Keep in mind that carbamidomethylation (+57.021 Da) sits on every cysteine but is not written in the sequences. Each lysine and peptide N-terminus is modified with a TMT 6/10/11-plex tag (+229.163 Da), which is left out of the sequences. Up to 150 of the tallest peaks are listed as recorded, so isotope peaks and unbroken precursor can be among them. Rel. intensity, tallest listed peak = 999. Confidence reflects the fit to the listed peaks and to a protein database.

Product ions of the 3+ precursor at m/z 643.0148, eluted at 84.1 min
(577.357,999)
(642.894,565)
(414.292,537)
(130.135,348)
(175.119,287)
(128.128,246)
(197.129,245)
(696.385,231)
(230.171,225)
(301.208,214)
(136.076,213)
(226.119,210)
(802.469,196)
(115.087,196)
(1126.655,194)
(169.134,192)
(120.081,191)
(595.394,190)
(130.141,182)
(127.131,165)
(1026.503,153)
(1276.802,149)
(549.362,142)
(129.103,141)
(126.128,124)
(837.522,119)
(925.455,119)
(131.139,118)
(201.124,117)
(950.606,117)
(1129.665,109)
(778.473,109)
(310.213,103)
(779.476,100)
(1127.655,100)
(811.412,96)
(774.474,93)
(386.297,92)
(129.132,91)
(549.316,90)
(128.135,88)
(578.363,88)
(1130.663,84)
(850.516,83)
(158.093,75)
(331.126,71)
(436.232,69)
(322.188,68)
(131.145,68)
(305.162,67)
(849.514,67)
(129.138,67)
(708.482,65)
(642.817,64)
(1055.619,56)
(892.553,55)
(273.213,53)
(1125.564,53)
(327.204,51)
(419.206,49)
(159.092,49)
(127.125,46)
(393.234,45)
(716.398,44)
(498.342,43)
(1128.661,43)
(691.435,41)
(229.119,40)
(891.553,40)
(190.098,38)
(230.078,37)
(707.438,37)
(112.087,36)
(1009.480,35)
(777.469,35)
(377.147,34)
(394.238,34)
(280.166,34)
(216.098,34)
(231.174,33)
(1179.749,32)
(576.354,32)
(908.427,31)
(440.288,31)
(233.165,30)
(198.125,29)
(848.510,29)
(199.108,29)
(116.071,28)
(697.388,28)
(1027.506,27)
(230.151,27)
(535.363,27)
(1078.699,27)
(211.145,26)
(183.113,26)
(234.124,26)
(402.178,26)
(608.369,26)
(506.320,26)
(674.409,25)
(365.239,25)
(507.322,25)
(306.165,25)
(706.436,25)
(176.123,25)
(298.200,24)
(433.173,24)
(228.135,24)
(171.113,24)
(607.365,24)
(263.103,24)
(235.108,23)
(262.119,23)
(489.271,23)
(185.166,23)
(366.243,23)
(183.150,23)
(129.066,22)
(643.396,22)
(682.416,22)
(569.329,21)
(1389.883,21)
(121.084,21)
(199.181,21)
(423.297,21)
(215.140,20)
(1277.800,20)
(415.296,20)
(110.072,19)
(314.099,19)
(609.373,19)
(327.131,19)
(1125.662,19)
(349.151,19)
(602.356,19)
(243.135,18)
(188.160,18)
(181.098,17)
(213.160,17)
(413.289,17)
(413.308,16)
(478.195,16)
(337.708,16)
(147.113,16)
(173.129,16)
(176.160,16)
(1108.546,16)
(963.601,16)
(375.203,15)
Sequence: ALYPQVTNDFLNFR
Conf.: 99%
Molecular formula: C87[13C]4H136N21[15N]O24; Calculated monoisotopic mass: 1926.0202 Da; Error: +1.2 ppm; Share of listed intensity explained: 59%; Bond coverage: 13 of 13; Observed mass: 1926.023 Da; Termini: one end was not made by the enzyme; Order not shown by the fragments: none
Fragment ions:
y1: 175.119
y2: 322.188
y3: 436.232
y4: 549.316
y5: 696.385
y6: 811.412
y7: 925.455
y8: 1026.503
y9: 1125.564
b1: 301.208
b2: 414.292
b3: 577.357
b4: 674.409
b5: 802.469
y1-NH3: 158.093
y2-NH3: 305.162
y3-NH3: 419.206
y7-NH3: 908.427
y8-NH3: 1009.480
y9-NH3: 1108.546
a1: 273.213
a2: 386.297
a3: 549.362
a5: 774.474
int VT-CO: 173.129
int VT-H2O: 183.113
int PQ-CO: 198.125
int VT: 201.124
int TN: 216.098
int PQ: 226.119
int QV: 228.135
int ND: 230.078
int NF-CO: 234.124
int DF-CO: 235.108
int NF: 262.119
int DF: 263.103
int TND: 331.126
int FLN: 375.203
int NDF: 377.147
int TNDF: 478.195
imm(R-NH3): 112.087
imm(F): 120.081
imm(Y): 136.076
intact tag: 230.171
tag reporter: 126.128
tag reporter: 127.125
tag reporter: 127.131
tag reporter: 128.128
tag reporter: 128.135
tag reporter: 129.132
tag reporter: 129.138
tag reporter: 130.135
tag reporter: 130.141
tag reporter: 131.139
tag reporter: 131.145
imm(F) isotope: 121.084
y1 isotope: 176.123
intact tag isotope: 231.174
y2-NH3 isotope: 306.165
b2 isotope: 415.296
b3 isotope: 578.363
y5 isotope: 697.388
y8 isotope: 1027.506

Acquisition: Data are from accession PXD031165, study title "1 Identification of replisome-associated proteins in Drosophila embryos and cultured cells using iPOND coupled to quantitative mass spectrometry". The sample originates from Drosophila melanogaster. Recorded for this sample: extract: iPOND streptavidin pull-down of EdU-labelled nascent chromatin; multiplexed conditions: EdU pulse and thymidine chase replicates. The proteins had been digested by trypsin. Acquired with HCD fragmentation.